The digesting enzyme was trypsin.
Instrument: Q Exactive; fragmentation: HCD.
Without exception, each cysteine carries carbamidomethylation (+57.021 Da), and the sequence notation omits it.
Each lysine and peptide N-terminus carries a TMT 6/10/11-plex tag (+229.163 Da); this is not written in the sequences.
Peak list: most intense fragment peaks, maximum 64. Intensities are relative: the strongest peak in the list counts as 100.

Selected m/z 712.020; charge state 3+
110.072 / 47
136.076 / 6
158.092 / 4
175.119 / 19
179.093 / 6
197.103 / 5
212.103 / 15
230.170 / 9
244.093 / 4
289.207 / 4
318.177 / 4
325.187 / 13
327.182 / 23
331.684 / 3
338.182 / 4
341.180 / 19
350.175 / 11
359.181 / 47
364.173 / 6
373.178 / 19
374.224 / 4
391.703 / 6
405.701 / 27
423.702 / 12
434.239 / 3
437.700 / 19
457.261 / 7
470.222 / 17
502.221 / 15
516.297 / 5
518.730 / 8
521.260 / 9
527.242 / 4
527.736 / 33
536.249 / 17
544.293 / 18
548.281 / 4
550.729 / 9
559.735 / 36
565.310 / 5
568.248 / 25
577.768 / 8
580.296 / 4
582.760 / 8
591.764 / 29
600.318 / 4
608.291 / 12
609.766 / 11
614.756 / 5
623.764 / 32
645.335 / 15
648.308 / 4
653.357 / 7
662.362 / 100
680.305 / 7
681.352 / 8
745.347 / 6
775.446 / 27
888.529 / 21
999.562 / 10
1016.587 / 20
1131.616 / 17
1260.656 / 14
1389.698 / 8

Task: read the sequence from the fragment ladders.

In neutral form, the 3+ precursor at m/z 712.020 has a mass of 2133.038 Da.

y ladder (C-terminus first), start = water + proton (19.018):
y1 175.119: +156.101 = R
y2 338.182: +163.063 = Y
y4 565.310: +227.128 = a gap, perhaps A + R, or L/I + N, or Q + V
y5 662.362: +97.052 = P
y6 775.446: +113.084 = L/I
y7 888.529: +113.083 = L/I
y8 1016.587: +128.058 = Q
y9 1131.616: +115.029 = D
y10 1260.656: +129.040 = E
y11 1389.698: +129.042 = E
Between the last y ion and the whole peptide (MH+): 744.35 = unidentified residues

b series, read from the N-terminus, starting from a proton (1.007):
b2 374.224: +373.217 = a gap, perhaps G + S, after taking off the terminal +229.16
b3 521.260: +147.036 = M(+15.99)
b4 608.291: +87.031 = S
b5 745.347: +137.056 = H

These steps get as far as <373.217>M(+15.99)SHEEDQLLP<227.128>YR, leaving the gaps open. L is written for L/I.

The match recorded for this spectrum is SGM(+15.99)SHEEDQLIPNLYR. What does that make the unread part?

Gap 373.217 -> (+229.16)-SG (373.216)
Gap 227.128 -> NL (227.127)
Total: 2133.036 Da calculated, 2133.038 Da from the precursor.

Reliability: 99%
Fragment matches: y1 175.119, y2 338.182, y4 565.310, y5 662.362, y5^2+ 331.684, y6 775.446, y7 888.529, y8 1016.587, y9 1131.616, y10 1260.656, y11 1389.698, b2 374.224, b3 521.260, b4 608.291, b5 745.347, b5^2+ 373.178, b6^2+ 437.700, b7^2+ 502.221, b8^2+ 559.735, b9^2+ 623.764, b10^2+ 680.305, y1-NH3 158.092, y3-NH3 434.239, y4-NH3 548.281, y5-NH3 645.335, y8-NH3 999.562, b3-CH4SO 457.261, b4-CH4SO 544.293, b5-CH4SO 681.352, b5-H2O^2+ 364.173, b8-H2O^2+ 550.729, b9-H2O^2+ 614.756, a1 289.207, a4 580.296, internal-PN 212.103, internal-DQ 244.093, internal-IPN 325.187, imm. H 110.072, imm. Y 136.076, intact tag 230.170